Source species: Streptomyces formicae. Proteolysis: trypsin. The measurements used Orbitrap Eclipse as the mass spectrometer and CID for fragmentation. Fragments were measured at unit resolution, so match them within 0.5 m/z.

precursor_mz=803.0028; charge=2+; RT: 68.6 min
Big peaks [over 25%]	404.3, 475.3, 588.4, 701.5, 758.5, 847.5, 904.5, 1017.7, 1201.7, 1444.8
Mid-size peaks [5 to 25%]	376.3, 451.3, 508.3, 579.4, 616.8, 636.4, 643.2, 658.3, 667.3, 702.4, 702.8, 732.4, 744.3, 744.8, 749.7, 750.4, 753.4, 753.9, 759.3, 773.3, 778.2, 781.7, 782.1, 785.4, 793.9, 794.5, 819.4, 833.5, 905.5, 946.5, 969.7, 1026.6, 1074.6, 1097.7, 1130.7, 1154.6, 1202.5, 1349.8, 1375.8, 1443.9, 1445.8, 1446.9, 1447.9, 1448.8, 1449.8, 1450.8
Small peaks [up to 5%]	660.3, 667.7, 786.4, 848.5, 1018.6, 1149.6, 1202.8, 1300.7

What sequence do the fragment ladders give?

A neutral mass of 1603.991 Da follows from the precursor at m/z 803.0028 with charge 2+.

Stepping through the y ions from the C-terminus, beginning from water plus a proton (19.018):
y1 451.3: +432.3 = K(+304.21)
y2 508.3: +57.0 = G
y3 579.4: +71.1 = A
y4 636.4: +57.0 = G
y5 750.4: +114.0 = N
y6 847.5: +97.1 = P
y7 904.5: +57.0 = G
y8 1017.7: +113.2 = L/I
y9 1130.7: +113.0 = L/I
y10 1201.7: +71.0 = A
From the final y ion to the full peptide (MH+): 403.3 = V with the terminal +304.21

b series, read from the N-terminus, starting from a proton (1.007):
b1 404.3: +403.3 = V with the terminal +304.21
b2 475.3: +71.0 = A
b3 588.4: +113.1 = L/I
b4 701.5: +113.1 = L/I
b5 758.5: +57.0 = G
b7 969.7: +211.2 = a gap (could be N + P, in either order)
b8 1026.6: +56.9 = G
b9 1097.7: +71.1 = A
b10 1154.6: +56.9 = G
The gap from the last b ion to the whole peptide (MH+, less water) is 432.4, which corresponds to K(+304.21)

For the matched peptide, [TMTpro]-VALLGPNGAGK[TMTpro], the calculated mass is 1603.991 Da. The masses do not tell L from I, so that choice is not read from the ladders.

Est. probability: 0.99
Annotated peaks: 376.3 is a1; 404.3 is b1; 451.3 is y1; 475.3 is b2; 508.3 is y2; 579.4 is y3; 588.4 is b3; 636.4 is y4; 701.5 is b4; 702.4 is b4 isotope; 732.4 is y5-18; 750.4 is y5; 758.5 is b5; 759.3 is b5 isotope; 793.9 is precursor-18^2; 847.5 is y6; 848.5 is y6 isotope; 904.5 is y7; 905.5 is y7 isotope; 969.7 is b7; 1017.7 is y8; 1018.6 is y8 isotope; 1026.6 is b8; 1097.7 is b9; 1130.7 is y9; 1154.6 is b10; 1201.7 is y10